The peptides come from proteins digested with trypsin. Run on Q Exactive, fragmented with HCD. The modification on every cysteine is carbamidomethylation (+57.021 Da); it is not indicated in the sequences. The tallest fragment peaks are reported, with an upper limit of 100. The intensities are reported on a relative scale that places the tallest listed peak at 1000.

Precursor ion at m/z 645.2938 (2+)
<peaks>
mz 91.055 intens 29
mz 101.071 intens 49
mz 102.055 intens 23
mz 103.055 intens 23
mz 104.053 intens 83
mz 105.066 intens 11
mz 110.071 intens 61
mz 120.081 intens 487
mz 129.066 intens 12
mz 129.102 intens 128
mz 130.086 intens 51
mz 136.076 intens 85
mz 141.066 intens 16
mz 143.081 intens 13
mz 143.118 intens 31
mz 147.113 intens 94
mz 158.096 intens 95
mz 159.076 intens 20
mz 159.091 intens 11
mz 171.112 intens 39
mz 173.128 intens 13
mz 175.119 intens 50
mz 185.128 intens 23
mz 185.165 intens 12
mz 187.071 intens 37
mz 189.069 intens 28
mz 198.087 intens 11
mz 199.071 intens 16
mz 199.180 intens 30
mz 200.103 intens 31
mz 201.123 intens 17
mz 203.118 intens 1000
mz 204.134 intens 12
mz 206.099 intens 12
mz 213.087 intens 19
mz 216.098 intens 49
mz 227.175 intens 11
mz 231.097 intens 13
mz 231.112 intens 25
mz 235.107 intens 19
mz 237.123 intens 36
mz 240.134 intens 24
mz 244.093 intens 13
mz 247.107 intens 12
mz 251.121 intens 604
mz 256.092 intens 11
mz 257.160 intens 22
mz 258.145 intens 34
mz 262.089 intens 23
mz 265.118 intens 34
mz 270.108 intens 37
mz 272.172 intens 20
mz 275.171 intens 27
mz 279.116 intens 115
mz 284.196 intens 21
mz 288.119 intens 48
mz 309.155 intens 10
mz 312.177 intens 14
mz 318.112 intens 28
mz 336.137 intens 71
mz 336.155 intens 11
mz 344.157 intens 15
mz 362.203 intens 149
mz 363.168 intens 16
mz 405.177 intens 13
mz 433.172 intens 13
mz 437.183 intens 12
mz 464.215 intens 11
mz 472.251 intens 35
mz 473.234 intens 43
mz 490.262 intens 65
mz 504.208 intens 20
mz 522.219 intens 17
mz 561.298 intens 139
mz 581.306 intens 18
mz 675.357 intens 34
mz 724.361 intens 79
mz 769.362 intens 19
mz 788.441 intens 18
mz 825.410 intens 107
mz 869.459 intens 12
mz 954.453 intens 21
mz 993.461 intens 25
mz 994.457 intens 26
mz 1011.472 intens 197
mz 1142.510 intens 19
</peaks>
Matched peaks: Imm-Q at 101.071, Imm-E at 102.055, Imm-M at 104.053, Imm-F at 120.081, y(1)-18 at 129.102, y(1)-17 at 130.086, Imm-Y at 136.076, y(1) at 147.113, internal-GE-28 at 159.076, internal-GE at 187.071, internal-MG at 189.069, internal-QS-18 at 198.087, internal-AQ at 200.103, internal-ET-18 at 213.087, internal-QS at 216.098, internal-ET at 231.097, internal-YA at 235.107, internal-TY-28 at 237.123, internal-TY-18 at 247.107, a(2) at 251.121, y(2)-18 at 257.160, y(2)-17 at 258.145, internal-TY at 265.118, internal-GET-18 at 270.108, y(2) at 275.171, b(2) at 279.116, internal-GET at 288.119, internal-MGE at 318.112, b(3) at 336.137, internal-TYA at 336.155, internal-QSQ at 344.157, y(3) at 362.203, internal-YAQ at 363.168, internal-TYAQ at 464.215, y(4)-18 at 472.251, y(4)-17 at 473.234, y(4) at 490.262, y(5) at 561.298, y(6) at 724.361, y(7) at 825.410, y(8) at 954.453, y(9)-18 at 993.461, y(9)-18 13C at 994.457, y(9) at 1011.472, y(10) at 1142.510
Proposed peptides: {"FMGETYAQSQK": "99%"}
PTMs: none | Chemical formula: C56H84N14O19S | Calculated monoisotopic mass: 1288.5758 Da | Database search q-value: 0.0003 | Observed mass: 1288.573 Da | Order not shown by the fragments: none